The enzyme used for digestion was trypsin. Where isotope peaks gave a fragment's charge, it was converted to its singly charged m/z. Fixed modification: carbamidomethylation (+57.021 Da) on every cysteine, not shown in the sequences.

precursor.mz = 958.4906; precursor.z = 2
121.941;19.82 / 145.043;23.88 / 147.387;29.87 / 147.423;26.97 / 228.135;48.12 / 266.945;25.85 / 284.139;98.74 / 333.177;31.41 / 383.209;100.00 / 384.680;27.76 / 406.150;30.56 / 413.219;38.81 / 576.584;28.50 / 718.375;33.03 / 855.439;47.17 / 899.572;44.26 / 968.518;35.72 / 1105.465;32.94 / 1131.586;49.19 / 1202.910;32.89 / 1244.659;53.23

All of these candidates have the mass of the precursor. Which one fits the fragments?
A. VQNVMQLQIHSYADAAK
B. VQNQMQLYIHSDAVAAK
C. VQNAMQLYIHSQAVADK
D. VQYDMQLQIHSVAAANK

C fits best. Matched ions (b and y): 1 for A, 1 for B, 8 for C and 1 for D.

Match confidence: 0.99
Matched peaks:
1244.659,y11
1131.586,y10
228.135,b2
855.439,y8
413.219,b4
968.518,y9
718.375,y7
333.177,y3